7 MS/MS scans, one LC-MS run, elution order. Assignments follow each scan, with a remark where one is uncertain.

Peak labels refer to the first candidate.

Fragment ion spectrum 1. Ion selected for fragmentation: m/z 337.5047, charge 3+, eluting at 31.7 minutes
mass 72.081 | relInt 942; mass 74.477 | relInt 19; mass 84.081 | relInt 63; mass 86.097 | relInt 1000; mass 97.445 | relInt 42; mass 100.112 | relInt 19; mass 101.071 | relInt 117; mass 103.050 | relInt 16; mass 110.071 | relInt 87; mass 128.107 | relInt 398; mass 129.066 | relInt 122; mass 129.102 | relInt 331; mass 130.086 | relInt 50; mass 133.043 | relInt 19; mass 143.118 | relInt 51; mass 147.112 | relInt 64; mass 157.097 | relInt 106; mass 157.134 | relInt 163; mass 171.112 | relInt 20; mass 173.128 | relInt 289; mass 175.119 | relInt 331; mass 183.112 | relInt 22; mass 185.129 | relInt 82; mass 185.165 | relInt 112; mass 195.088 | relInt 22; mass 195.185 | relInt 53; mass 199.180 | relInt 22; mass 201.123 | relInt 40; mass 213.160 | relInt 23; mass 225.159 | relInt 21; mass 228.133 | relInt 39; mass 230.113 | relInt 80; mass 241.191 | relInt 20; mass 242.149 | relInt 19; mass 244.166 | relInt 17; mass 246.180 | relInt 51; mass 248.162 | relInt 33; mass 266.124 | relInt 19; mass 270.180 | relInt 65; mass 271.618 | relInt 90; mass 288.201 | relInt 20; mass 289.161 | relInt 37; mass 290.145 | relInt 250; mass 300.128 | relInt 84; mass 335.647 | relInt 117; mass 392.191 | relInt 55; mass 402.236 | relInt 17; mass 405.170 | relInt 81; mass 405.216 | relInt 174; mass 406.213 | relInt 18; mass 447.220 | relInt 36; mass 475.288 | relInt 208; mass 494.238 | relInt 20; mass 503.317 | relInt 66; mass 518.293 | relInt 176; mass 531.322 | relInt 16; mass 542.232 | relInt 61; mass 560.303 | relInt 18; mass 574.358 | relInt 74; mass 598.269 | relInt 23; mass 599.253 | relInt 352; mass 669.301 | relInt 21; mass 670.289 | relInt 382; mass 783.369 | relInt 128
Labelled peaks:
86.097	imm(L/I)
72.081	imm(V)
670.289	y6
599.253	y5
175.119	y1
129.102	internal GV-CO
290.145	y2
157.134	internal LA-CO
783.369	y7
129.066	b2
335.647	y6²⁺
101.071	a2
185.165	internal VL-CO
157.097	internal GV
271.618	y4²⁺
110.071	imm(H)
300.128	y5²⁺
185.129	internal LA
405.170	y3
270.180	internal GVL
542.232	y4
392.191	y7²⁺
228.133	b3
213.160	internal VL
195.088	internal GH
266.124	internal AGH
242.149	internal LAG
Putative peptide: AGVLAGHDN[Deamidated]R
Match confidence: high, 99%
Modified residues: deamidation on N9; Error: -1.8 ppm; Bonds covered: 8 of 9; Measured neutral mass: 1009.492 Da

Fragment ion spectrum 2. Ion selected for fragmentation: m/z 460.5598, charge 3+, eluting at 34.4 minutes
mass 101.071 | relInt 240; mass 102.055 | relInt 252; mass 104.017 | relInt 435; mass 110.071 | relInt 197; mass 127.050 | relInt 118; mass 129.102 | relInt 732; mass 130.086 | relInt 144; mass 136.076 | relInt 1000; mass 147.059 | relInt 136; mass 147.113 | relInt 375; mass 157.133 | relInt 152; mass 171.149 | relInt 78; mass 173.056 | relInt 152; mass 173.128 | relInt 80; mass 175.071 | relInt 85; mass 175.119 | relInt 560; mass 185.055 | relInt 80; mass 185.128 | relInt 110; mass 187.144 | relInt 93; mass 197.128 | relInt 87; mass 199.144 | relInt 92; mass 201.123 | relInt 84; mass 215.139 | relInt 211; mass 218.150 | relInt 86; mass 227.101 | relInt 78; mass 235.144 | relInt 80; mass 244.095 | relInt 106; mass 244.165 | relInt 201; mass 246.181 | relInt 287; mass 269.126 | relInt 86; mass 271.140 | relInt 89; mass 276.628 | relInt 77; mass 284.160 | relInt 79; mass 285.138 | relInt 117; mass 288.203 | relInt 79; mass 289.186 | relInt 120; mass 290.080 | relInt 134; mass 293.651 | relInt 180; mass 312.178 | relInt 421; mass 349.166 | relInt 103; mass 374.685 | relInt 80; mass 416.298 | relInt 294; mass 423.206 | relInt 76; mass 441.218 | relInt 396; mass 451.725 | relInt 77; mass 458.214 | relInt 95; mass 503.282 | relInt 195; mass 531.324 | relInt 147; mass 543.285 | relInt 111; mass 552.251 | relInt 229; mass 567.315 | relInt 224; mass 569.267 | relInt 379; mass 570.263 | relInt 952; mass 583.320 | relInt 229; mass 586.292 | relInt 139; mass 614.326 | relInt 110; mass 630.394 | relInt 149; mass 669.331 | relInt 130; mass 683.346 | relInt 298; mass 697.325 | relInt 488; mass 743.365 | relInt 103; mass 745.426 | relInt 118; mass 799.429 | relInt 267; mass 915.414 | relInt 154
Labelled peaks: no assignments
Putative peptide: none found
Measured neutral mass: 1378.658 Da

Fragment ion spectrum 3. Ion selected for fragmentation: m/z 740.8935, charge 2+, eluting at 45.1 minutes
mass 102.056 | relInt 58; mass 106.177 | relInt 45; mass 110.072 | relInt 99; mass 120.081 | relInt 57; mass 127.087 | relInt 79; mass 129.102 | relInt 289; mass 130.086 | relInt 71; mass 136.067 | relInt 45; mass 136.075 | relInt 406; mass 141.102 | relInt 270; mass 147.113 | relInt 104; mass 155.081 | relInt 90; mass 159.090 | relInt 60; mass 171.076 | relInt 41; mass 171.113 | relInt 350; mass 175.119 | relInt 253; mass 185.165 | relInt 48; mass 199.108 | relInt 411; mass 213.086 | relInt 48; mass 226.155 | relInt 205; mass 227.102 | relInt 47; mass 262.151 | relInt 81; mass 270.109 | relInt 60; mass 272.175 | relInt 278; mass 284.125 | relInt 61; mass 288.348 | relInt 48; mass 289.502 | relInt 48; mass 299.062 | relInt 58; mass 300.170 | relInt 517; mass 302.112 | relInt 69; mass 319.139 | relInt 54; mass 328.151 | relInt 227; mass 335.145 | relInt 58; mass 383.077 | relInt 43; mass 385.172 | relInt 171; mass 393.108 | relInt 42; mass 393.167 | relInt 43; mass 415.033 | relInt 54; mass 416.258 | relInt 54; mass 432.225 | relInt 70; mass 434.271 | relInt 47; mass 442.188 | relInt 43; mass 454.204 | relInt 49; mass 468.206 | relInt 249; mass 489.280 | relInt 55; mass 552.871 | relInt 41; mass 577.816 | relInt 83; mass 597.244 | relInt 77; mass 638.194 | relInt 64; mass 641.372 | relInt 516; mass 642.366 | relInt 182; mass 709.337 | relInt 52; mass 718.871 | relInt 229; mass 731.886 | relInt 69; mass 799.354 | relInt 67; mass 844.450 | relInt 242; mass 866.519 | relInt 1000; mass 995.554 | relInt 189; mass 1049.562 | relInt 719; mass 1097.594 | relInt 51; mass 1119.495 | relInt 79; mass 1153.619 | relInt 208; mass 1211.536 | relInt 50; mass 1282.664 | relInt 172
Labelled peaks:
866.519	y8
641.372	y6
199.108	b2
171.113	a2
175.119	y1
468.206	b5-H2O
328.151	b3
1153.619	y11
226.155	internal PK
995.554	y9
1282.664	y12
385.172	b4
597.244	b6-H2O
731.886	p-H2O²⁺
102.056	imm(E)
489.280	y9-H2O²⁺
416.258	y4
227.102	internal EP
Putative peptide: [Delta:H(2)C(2)]-TAEGTEPKPQGAIR
Match confidence: medium, 70%
Measured neutral mass: 1479.772 Da

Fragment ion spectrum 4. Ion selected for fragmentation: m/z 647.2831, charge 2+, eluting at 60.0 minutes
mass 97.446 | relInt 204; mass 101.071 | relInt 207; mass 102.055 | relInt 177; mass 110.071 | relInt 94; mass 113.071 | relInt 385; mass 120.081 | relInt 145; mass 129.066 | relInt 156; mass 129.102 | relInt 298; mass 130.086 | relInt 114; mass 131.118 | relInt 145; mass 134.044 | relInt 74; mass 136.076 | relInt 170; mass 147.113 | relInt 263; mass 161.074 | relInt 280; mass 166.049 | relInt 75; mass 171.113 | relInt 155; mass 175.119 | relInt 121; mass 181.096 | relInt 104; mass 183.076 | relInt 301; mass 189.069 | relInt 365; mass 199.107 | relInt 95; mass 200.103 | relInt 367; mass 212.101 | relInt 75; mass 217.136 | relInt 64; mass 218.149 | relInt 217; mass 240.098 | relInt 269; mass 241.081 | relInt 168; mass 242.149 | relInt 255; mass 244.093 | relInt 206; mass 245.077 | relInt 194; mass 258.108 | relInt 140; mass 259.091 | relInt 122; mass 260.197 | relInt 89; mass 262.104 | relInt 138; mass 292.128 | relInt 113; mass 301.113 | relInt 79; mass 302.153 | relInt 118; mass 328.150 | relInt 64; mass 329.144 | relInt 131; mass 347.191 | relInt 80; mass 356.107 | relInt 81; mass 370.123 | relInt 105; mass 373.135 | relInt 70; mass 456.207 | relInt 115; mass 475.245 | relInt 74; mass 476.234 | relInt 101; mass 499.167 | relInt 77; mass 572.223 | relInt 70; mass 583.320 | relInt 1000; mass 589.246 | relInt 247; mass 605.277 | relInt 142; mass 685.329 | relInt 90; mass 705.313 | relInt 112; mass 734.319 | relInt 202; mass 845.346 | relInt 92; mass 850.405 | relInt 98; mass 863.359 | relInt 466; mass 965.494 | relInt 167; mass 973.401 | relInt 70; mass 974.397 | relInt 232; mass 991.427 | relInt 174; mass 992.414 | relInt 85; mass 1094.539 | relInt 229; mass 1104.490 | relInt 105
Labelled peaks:
863.359	y7
189.069	b2
129.102	y1-H2O
161.074	a2
147.113	y1
974.397	y8-NH3
218.149	y2
101.071	imm(Q)
734.319	y6
102.055	imm(E)
991.427	y8
605.277	y5
302.153	b3
130.086	y1-NH3
476.234	y4
845.346	y7-H2O
347.191	y3
973.401	y8-H2O
Putative peptide: GMLQEEEEEAK as its M+1 isotope
Match confidence: fairly high, 90%
Modified residues: none; Bonds covered: 9 of 10; Measured neutral mass: 1292.552 Da (M+1 peak)

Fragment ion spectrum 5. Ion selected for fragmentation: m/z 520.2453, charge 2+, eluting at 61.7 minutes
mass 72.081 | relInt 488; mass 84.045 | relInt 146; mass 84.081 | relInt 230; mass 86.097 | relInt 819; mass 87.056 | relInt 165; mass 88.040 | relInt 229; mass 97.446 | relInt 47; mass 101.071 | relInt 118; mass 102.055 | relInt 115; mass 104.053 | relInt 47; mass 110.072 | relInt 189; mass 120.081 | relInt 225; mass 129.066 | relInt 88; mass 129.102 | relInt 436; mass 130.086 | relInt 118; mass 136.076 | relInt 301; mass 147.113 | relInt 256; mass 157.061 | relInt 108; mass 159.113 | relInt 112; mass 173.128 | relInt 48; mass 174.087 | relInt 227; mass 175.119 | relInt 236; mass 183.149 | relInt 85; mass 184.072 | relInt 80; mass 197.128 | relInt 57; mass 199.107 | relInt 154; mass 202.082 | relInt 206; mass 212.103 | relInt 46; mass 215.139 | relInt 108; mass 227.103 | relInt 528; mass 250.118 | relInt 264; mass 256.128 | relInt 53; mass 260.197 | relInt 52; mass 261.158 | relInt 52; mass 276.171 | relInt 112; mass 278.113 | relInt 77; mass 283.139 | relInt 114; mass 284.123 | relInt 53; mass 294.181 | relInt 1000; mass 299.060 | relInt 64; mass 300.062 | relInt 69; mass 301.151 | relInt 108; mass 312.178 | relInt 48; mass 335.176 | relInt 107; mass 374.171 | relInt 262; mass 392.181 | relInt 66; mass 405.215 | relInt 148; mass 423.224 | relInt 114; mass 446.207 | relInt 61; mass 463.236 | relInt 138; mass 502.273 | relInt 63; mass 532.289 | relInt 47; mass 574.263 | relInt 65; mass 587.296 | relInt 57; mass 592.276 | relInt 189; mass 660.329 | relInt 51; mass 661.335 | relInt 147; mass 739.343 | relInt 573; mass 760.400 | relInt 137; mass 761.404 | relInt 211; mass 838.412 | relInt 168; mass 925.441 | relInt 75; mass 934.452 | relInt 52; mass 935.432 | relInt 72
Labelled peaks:
739.343	y6
72.081	imm(V)
129.102	y1-H2O
147.113	y1
84.081	imm(K-NH3)
174.087	a2
120.081	imm(F)
202.082	b2
592.276	y5
838.412	y7
87.056	a1
84.045	imm(Q-NH3)
463.236	y4
130.086	y1-NH3
101.071	imm(Q)
283.139	b3-H2O
301.151	b3
335.176	y3
184.072	b2-H2O
925.441	y8
446.207	y4-NH3
284.123	b3-NH3
104.053	imm(M)
Putative peptide: NSVFQ[Deamidated]QGMK
Match confidence: high, 98%
Modified residues: deamidation on Q5; Error: -4.2 ppm; Bonds covered: 7 of 8; Measured neutral mass: 1038.476 Da

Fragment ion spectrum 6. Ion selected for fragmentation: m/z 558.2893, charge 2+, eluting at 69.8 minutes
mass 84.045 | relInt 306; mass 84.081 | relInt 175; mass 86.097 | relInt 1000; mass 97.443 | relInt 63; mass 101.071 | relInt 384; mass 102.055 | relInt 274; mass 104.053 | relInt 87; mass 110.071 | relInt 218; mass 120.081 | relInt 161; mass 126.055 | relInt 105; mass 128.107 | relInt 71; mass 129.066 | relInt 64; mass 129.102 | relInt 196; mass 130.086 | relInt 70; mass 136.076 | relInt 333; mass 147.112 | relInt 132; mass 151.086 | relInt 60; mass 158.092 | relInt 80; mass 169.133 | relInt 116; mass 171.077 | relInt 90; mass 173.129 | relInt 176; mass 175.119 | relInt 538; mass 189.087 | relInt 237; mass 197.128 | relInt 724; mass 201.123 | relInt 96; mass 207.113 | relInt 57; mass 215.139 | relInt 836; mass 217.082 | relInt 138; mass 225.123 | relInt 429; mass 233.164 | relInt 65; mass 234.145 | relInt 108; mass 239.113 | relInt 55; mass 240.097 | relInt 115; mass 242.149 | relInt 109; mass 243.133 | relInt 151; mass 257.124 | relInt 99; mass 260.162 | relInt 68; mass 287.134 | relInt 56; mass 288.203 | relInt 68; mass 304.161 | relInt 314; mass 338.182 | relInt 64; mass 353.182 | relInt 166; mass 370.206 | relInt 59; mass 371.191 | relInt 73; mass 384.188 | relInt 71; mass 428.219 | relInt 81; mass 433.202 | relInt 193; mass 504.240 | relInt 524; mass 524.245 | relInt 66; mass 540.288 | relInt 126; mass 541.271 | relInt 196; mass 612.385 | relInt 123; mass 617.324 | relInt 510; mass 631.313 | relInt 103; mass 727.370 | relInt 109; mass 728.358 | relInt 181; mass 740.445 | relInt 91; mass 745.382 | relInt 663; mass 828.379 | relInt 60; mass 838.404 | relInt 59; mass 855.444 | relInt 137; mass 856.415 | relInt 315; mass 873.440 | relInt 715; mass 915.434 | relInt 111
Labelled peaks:
86.097	imm(L/I)
215.139	a2
873.440	y7
745.382	y6
175.119	y1
504.240	y4
617.324	y5
225.123	b2-H2O
101.071	imm(Q)
856.415	y7-NH3
304.161	y2
84.045	imm(E-H2O)
102.055	a1
433.202	y3
728.358	y6-NH3
353.182	b3-H2O
243.133	b2
727.370	y6-H2O
242.149	internal LQ
257.124	internal QQ
428.219	y7-H2O²⁺
158.092	y1-NH3
371.191	b3
370.206	internal LQQ
287.134	y2-NH3
Putative peptide: [Acetyl]-SLQQLAEER
Match confidence: fairly high, 85%
Modified residues: acetylation on the N-terminus; Error: +2.0 ppm; Bonds covered: 7 of 8; Species: Mus musculus; Measured neutral mass: 1114.564 Da

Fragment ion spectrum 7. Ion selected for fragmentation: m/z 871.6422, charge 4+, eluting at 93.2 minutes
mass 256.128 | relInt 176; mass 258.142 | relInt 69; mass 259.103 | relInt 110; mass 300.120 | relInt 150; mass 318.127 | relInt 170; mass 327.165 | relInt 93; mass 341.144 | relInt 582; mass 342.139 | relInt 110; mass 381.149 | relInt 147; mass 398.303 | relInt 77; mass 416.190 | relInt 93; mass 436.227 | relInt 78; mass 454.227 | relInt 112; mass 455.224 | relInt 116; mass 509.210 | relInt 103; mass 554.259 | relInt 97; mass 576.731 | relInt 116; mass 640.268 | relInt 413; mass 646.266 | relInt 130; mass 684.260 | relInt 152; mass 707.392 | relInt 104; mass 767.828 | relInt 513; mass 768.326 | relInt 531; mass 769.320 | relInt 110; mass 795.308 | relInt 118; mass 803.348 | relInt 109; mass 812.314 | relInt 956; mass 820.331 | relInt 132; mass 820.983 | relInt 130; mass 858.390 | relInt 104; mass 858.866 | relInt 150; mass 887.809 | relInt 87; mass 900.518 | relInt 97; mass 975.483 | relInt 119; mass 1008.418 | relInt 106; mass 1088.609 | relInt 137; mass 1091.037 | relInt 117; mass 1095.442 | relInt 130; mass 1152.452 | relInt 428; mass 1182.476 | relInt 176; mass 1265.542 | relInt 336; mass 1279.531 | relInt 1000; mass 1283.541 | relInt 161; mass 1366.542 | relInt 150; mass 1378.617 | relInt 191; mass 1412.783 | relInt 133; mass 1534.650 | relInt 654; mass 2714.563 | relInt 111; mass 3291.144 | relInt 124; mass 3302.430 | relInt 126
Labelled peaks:
1279.531	y12
812.314	b8
1534.650	y15
341.144	internal DQP
768.326	y15²⁺ M+1
767.828	y15²⁺
1152.452	b11
640.268	y12²⁺
1265.542	b12
1378.617	b13
256.128	internal PAS
1182.476	y11
684.260	b7
858.866	y17-NH3²⁺
1366.542	y13
381.149	b4
820.331	y7
1095.442	y10
646.266	y5
576.731	b11²⁺
454.227	internal PQDL
259.103	internal GNS
803.348	y16²⁺
1008.418	y9
509.210	y4
327.165	internal APAS
Putative peptide: AN[Deamidated]GHSTDQPQDLLGNSLQAPASPSSSTSSHC[Carbamidomethyl]SSR as its M+1 isotope
Match confidence: fairly high, 90%
Modified residues: deamidation on N2 and carbamidomethylation on C31; Bonds covered: 16 of 33; Species: Mus musculus; Measured neutral mass: 3482.540 Da (M+1 peak)

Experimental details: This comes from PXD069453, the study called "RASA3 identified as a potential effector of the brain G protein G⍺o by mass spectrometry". The sample material stems from Mus musculus. Conditions of this sample: material: whole brain lysate immunoprecipitate; treatment: anti-Gαo IP, GDP; dose: 100 µM nucleotide; extract: gel plug in-gel tryptic digest. Protein digestion was performed with trypsin. Run on Q Exactive Plus, fragmented with HCD.